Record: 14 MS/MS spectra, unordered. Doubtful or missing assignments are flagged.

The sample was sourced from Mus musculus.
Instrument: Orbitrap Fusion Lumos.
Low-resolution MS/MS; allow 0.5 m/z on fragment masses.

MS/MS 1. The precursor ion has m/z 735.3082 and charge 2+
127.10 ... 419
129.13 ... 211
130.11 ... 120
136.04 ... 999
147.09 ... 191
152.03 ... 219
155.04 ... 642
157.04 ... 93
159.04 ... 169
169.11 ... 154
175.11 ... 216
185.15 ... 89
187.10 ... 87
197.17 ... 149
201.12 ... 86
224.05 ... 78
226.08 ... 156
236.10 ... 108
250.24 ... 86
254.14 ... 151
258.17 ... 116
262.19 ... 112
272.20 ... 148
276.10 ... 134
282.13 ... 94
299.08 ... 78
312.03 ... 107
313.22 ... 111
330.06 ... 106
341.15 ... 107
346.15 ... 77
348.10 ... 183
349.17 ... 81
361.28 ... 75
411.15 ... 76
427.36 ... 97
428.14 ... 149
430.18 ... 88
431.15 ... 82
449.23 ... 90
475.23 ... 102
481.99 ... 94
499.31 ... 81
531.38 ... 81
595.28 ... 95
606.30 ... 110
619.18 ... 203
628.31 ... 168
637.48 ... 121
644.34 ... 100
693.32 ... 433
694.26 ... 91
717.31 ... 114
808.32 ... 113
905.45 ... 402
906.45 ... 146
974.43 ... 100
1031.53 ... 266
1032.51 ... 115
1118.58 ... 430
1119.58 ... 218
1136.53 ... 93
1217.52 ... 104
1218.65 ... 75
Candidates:
* GPVSGS(ph)PDSMNVSR (confidence 98%)
Molecular formula: C55H93N18O25PS; Matched intensity: 48%; From protein: Inhibitor of nuclear factor kappa-B kinase subunit beta (Ikbkb, O88351); Precursor neutral mass: 1468.602 Da
Marked peaks:
127.10  a2
155.04  b2
157.04  y1-18
175.11  y1
226.08  a3
236.10  b3-18
254.14  b3
262.19  y2
313.22  a4
341.15  b4
361.28  y3
475.23  y4
606.30  y5
644.34  b7-18
693.32  y6
694.26  y6 13C
808.32  y7
905.45  y8
906.45  y8 13C
974.43  y9-98
1031.53  y10-98
1032.51  y10-98 13C
1118.58  y11-98
1119.58  y11-98 13C
1217.52  y12-98
1218.65  y12-98 13C

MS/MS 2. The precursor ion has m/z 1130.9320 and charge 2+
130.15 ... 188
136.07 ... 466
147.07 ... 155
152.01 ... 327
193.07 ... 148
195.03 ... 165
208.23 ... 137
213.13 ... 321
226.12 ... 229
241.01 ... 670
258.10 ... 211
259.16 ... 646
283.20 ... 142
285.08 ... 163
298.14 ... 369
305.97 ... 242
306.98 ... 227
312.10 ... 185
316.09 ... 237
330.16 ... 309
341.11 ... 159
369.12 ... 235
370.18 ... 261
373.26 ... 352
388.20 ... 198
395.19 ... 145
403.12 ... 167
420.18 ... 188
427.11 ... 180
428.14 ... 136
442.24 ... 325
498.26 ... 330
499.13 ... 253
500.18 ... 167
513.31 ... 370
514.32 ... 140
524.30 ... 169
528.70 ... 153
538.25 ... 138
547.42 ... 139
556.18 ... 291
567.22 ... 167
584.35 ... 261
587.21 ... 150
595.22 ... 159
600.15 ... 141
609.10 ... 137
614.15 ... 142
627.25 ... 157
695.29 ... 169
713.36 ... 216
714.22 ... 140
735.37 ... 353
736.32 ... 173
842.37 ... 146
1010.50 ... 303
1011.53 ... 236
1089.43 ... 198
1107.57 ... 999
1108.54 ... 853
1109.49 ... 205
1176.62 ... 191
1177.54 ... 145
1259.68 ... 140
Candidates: unassigned
Precursor neutral mass: 2259.849 Da

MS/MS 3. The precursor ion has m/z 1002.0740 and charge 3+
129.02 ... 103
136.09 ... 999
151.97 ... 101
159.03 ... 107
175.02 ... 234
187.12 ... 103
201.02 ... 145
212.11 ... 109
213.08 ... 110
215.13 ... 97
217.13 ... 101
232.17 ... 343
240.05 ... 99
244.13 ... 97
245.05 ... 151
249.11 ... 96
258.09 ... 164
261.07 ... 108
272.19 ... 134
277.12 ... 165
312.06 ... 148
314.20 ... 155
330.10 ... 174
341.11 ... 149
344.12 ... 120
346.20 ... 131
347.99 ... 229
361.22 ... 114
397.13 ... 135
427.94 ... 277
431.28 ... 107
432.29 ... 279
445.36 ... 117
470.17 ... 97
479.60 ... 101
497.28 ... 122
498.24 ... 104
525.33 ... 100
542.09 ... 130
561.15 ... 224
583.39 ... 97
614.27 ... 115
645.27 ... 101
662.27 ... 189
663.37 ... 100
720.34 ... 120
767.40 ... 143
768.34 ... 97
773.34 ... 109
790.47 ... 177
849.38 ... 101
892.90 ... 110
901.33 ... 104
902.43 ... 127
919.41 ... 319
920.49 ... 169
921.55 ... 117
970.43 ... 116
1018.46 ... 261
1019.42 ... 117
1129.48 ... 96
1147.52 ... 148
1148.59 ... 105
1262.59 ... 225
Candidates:
* LQS(ph)DSS(ph)SSTQVFESVDEVEQTEAEGR (confidence 15%)
* LQS(ph)DSSS(ph)STQVFESVDEVEQTEAEGR (confidence 15%)
* LQSDS(ph)S(ph)SSTQVFESVDEVEQTEAEGR (confidence 15%)
* LQSDS(ph)SS(ph)STQVFESVDEVEQTEAEGR (confidence 10%)
Positional isomers that this scan does not fully resolve.
Precursor neutral mass: 3003.200 Da
Marked peaks for the first candidate:
175.02  y1
215.13  y2-17
232.17  y2
344.12  y3-17
361.22  y3
432.29  y4
561.15  y5
645.27  y6-17
662.27  y6
663.37  y6 13C
773.34  y7-17 or b14-98^2
790.47  y7
902.43  y8-17
919.41  y8
920.49  y8 13C
1018.46  y9
1019.42  y9 13C
1129.48  y10-18
1147.52  y10
1148.59  y10 13C
1262.59  y11

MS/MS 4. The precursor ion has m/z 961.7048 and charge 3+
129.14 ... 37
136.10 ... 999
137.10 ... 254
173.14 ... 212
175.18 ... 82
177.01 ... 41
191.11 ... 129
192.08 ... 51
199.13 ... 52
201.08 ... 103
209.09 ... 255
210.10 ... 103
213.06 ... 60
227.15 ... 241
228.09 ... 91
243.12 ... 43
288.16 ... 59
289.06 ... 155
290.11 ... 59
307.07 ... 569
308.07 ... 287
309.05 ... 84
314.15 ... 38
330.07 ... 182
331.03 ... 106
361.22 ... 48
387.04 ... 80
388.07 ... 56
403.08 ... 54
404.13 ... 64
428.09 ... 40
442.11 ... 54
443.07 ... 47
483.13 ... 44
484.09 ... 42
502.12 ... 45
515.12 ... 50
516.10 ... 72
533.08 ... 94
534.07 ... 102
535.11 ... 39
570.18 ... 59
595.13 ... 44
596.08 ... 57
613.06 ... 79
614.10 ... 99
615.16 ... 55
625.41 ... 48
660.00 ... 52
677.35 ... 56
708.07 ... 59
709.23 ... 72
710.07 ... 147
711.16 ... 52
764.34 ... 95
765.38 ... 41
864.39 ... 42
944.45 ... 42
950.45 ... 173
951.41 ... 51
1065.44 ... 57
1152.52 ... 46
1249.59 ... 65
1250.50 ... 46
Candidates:
* SLEPES(ph)QQSSAENS(ph)PSDGESSQTWR (confidence 40%)
* SLEPESQQS(ph)SAENS(ph)PSDGESSQTWR (confidence 30%)
* SLEPESQQSS(ph)AENS(ph)PSDGESSQTWR (confidence 20%)
Positional isomers that this scan does not fully resolve.
From protein: Protein HID1 (Hid1, Q8R1F6); Precursor neutral mass: 2882.093 Da
Marked peaks for the first candidate:
173.14  a2
175.18  y1
201.08  b2
330.07  b3
361.22  y2
660.00  y12-98^2
677.35  y5
764.34  y6
765.38  y6 13C
950.45  y8
1065.44  y9
1152.52  y10
1249.59  y11
1250.50  y11 13C

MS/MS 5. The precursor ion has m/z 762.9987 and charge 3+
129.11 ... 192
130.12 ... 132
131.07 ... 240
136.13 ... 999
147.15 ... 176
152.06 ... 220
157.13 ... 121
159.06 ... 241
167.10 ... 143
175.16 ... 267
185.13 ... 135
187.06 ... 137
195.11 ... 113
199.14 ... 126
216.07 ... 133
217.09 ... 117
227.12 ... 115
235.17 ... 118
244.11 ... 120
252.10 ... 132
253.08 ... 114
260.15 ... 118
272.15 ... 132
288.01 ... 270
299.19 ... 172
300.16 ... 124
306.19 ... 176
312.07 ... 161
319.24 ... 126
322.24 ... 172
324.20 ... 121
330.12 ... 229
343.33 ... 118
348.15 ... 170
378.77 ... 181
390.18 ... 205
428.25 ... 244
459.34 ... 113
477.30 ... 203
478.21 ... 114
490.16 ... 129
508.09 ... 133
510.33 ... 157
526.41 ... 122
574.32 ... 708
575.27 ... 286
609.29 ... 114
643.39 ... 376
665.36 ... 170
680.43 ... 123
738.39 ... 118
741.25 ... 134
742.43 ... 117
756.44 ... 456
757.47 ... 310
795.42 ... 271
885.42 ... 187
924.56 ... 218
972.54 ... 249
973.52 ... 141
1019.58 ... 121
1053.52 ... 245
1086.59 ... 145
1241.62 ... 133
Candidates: unidentified
Precursor neutral mass: 2285.974 Da

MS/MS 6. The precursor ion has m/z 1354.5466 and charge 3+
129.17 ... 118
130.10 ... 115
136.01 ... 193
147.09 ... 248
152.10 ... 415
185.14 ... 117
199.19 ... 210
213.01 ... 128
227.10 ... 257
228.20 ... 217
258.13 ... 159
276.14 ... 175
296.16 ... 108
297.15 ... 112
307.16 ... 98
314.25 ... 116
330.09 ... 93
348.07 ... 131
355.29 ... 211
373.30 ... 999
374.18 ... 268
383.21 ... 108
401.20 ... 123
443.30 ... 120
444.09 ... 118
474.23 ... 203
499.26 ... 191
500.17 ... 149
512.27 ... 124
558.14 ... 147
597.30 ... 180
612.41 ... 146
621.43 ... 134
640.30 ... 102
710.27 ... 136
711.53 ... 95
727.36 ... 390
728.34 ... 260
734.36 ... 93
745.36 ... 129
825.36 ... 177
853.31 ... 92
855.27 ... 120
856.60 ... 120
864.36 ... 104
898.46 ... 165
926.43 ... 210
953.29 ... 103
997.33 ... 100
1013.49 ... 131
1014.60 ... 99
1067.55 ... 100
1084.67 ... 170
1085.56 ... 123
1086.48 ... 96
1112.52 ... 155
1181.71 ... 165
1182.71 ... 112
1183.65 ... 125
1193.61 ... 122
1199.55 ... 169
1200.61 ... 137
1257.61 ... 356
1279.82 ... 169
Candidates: none found
Precursor neutral mass: 4060.618 Da

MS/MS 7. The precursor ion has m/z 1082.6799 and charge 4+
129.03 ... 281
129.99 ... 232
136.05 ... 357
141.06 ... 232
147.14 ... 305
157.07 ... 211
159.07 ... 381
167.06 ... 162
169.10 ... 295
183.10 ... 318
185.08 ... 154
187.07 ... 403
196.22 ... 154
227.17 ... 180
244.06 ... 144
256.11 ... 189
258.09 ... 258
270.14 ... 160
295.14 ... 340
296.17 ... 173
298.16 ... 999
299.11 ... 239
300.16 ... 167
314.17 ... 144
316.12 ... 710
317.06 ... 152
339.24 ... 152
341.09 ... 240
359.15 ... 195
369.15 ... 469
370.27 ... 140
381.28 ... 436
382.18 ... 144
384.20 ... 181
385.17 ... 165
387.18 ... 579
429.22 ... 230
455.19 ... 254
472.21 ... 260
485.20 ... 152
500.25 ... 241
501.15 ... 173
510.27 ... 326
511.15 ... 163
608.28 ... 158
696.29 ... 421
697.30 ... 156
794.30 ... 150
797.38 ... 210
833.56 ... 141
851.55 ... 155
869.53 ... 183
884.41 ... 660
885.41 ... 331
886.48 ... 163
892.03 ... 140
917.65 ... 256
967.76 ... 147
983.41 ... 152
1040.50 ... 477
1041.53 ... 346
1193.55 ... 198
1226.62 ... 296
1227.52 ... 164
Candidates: no reliable match
Precursor neutral mass: 4326.690 Da

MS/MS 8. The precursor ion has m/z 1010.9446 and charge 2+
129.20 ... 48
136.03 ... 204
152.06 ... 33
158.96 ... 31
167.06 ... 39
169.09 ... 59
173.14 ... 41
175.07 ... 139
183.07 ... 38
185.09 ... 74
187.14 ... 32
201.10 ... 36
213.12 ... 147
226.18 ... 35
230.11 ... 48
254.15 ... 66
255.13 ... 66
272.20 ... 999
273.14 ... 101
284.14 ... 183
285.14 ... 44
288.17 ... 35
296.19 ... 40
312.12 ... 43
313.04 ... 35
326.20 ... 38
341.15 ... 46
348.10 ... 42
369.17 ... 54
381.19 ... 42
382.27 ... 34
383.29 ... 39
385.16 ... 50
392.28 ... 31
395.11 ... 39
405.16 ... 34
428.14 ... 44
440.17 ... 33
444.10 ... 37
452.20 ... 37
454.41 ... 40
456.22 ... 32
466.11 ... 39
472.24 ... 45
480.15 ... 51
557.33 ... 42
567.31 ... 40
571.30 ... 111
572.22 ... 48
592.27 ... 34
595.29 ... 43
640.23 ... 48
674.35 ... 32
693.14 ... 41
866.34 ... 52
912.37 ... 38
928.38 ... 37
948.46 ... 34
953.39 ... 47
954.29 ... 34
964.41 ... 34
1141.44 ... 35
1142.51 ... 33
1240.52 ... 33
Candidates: none found
Precursor neutral mass: 2019.875 Da

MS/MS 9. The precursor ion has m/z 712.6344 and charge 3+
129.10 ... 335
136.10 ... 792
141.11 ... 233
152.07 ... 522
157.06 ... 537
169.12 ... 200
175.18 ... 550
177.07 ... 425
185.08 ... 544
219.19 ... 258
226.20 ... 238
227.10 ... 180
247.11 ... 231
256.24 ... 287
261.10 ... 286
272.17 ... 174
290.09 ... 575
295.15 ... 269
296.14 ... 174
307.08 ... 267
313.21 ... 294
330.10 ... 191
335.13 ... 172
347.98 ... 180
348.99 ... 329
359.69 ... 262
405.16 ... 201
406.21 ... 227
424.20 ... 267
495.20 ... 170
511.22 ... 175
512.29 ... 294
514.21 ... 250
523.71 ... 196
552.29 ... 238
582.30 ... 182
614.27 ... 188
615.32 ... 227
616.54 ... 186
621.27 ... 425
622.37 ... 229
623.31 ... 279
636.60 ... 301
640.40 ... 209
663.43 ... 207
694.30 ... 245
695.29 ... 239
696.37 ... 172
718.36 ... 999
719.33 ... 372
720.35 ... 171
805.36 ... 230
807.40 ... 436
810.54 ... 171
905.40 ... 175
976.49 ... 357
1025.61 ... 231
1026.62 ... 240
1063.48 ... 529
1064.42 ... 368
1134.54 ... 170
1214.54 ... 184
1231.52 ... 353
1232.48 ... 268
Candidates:
* LAAGAES(ph)PQPASGNSPSEDDR (confidence 99%)
Molecular formula: C82H131N26O39P; Matched intensity: 46%; From protein: Protein kinase C epsilon type (Prkce, P16054); Precursor neutral mass: 2134.881 Da
Marked peaks:
175.18  y1
185.08  b2
256.24  b3
272.17  y2-18
290.09  y2
295.15  b4-18
313.21  b4
359.69  y6^2
405.16  y3
495.20  b6-18
582.30  b7-98
621.27  y5
622.37  y5 13C
718.36  y6
719.33  y6 13C
805.36  y7
807.40  b9-98
905.40  b9
976.49  y9 or y19^2
1063.48  y10
1064.42  y10 13C
1134.54  y11
1214.54  y12-17
1231.52  y12
1232.48  y12 13C

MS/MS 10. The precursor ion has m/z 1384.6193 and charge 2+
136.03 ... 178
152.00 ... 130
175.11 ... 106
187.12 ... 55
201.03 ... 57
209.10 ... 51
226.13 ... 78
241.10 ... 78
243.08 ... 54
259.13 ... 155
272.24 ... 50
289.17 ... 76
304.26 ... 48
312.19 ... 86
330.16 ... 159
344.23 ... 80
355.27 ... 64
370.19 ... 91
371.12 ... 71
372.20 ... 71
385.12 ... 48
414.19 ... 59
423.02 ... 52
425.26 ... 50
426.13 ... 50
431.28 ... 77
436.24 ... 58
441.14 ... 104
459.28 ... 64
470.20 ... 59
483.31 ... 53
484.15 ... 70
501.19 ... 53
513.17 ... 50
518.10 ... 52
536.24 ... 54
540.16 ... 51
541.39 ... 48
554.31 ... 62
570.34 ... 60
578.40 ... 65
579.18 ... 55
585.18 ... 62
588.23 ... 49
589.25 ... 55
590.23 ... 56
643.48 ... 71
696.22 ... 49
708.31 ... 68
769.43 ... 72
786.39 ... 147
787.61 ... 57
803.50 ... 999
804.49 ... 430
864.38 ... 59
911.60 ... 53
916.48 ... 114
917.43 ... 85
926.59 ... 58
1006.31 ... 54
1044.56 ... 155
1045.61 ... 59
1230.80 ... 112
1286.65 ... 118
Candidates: none found
Precursor neutral mass: 2767.224 Da

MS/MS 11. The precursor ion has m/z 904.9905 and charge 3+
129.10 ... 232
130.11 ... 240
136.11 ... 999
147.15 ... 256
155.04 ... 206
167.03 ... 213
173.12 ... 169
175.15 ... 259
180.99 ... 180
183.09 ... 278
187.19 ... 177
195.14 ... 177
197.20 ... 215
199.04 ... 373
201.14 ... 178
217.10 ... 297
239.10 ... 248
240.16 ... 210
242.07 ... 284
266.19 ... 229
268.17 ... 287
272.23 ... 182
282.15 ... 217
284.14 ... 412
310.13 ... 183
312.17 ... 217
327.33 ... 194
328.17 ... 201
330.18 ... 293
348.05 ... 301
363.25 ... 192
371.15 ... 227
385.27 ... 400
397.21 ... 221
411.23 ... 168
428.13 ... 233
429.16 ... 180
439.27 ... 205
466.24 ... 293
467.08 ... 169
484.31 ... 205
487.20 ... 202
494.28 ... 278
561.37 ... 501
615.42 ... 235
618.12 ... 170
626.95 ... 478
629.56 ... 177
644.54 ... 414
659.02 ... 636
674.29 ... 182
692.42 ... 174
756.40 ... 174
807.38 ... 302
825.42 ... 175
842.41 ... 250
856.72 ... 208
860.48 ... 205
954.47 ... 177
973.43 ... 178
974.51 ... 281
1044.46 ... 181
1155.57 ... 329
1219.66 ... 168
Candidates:
* DGS(ph)EQTDEEAEGPFS(ph)DDEMVTHK (confidence 65%)
* DGSEQT(ph)DEEAEGPFS(ph)DDEMVTHK (confidence 25%)
* DGS(ph)EQT(ph)DEEAEGPFSDDEMVTHK (confidence 5%)
Positional isomers that this scan does not fully resolve.
From protein: Receptor expression-enhancing protein 3 (Reep3, Q99KK1); Precursor neutral mass: 2711.950 Da
Marked peaks for the first candidate:
129.10  y1-18
130.11  y1-17
147.15  y1
155.04  b2-18
173.12  b2
242.07  b3-98
266.19  y2-18
284.14  y2
312.17  a3
371.15  b4-98
385.27  y3
484.31  y4
615.42  y5
644.54  y11-98^2
842.41  y7-17
973.43  b9-98
974.51  y8
1044.46  b10-98

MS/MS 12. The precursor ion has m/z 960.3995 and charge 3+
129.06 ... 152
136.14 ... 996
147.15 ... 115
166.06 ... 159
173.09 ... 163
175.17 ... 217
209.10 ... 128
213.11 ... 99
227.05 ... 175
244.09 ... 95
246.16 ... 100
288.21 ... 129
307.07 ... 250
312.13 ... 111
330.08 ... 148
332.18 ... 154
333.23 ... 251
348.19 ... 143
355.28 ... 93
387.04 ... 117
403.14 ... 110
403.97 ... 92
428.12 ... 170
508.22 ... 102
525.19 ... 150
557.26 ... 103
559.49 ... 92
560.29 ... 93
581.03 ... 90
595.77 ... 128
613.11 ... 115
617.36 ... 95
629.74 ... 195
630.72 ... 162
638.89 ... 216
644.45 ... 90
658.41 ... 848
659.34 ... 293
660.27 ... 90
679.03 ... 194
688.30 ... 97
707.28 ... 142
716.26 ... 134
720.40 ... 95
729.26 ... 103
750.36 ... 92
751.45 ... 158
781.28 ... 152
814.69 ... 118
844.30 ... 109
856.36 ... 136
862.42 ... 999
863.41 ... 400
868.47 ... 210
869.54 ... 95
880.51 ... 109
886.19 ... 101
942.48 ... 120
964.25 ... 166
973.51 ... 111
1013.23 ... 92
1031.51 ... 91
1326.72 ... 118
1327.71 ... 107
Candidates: unassigned
Precursor neutral mass: 2878.177 Da

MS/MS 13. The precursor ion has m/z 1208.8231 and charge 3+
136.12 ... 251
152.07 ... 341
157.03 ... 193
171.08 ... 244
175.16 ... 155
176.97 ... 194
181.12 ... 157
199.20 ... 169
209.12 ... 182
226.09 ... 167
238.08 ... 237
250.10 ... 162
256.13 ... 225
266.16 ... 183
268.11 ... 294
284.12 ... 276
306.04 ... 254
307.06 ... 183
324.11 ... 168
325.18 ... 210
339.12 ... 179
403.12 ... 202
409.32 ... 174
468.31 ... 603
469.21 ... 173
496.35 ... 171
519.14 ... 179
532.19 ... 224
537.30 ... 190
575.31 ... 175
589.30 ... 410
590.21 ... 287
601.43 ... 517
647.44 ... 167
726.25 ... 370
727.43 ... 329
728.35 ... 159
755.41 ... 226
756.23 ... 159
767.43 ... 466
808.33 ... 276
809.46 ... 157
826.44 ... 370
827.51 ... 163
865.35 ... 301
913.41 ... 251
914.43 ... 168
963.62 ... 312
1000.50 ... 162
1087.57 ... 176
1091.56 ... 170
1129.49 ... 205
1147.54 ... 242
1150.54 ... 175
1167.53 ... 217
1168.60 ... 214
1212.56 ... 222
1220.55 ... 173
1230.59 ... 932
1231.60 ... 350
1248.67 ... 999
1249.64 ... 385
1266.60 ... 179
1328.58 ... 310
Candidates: unassigned
Precursor neutral mass: 3623.447 Da

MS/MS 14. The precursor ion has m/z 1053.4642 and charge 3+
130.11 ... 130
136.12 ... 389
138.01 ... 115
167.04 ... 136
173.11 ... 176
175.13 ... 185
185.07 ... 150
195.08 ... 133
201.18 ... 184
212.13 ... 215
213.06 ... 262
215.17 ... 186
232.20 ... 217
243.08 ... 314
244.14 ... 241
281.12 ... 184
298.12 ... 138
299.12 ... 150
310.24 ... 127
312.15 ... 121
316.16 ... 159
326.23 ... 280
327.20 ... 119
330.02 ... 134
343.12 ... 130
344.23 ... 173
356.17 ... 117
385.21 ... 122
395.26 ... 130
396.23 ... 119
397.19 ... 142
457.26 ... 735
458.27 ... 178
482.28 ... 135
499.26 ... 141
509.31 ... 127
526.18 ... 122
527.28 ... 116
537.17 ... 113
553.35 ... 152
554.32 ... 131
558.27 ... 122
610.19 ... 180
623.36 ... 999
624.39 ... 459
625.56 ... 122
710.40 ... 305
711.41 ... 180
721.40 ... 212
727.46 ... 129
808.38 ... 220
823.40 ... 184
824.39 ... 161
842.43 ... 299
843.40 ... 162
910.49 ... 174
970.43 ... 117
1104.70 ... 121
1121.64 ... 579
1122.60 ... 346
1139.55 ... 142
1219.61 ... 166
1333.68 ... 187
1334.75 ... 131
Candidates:
* LETVDPGGGGSWGADQEAPDPNSLSPS(ph)PQGR (confidence 98%)
Molecular formula: C129H197N38O53P; Matched intensity: 45%; From protein: Phosphatidylinositol 4,5-bisphosphate 5-phosphatase A (Inpp5j, P59644); Precursor neutral mass: 3157.371 Da
Marked peaks:
175.13  y1
215.17  a2 or y2-17
232.20  y2
243.08  b2
316.16  a3
326.23  b3-18
344.23  b3
457.26  y4
458.27  y4 13C
558.27  b5
623.36  y6-98
710.40  y7-98
711.41  y7-98 13C
721.40  y6
808.38  y7
823.40  y8-98
910.49  y9-98
970.43  b11 or b20^2
1121.64  y11-98
1219.61  y11
1333.68  y13-98